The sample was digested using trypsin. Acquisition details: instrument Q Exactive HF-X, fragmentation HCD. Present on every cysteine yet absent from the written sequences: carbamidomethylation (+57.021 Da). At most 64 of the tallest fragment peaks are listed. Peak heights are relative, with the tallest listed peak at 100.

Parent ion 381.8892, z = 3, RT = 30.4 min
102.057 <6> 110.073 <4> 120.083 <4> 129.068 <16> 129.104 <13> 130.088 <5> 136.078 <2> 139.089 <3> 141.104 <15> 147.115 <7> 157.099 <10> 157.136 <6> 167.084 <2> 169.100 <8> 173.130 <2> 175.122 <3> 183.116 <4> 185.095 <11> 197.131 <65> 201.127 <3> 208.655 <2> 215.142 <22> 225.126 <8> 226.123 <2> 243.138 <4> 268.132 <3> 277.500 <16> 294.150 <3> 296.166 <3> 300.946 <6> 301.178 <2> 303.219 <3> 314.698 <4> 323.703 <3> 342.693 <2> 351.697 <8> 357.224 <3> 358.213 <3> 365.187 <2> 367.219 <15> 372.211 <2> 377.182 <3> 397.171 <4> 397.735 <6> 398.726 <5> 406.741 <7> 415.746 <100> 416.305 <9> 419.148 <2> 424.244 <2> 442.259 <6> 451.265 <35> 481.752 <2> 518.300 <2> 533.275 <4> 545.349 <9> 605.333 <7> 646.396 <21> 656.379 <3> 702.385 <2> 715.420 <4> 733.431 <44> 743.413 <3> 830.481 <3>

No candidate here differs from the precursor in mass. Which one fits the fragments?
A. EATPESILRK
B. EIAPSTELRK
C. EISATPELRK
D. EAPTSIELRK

Selected: B, EIAPSTELRK. The b and y ion matches total 4 for A, 13 for B, 7 for C and 5 for D.

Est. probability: 99%
Assignments: y1 = 147.115; y2 = 303.219; y3 = 416.305; y3++ = 208.655; y4 = 545.349; y5 = 646.396; y5++ = 323.703; y6 = 733.431; y6++ = 367.219; y7 = 830.481; y7++ = 415.746; y7+++ = 277.500; y8++ = 451.265; y8+++ = 301.178; b2 = 243.138; y1-H2O = 129.104; y1-NH3 = 130.088; y5-H2O++ = 314.698; y6-H2O = 715.420; y6-H2O++ = 358.213; y7-H2O++ = 406.741; y8-H2O++ = 442.259; b2-H2O = 225.126; b3-H2O = 296.166; a1 = 102.057; a2 = 215.142; internal AP-CO = 141.104; internal PS-CO = 157.099; internal PS-H2O = 167.084; internal AP = 169.100; internal PS = 185.095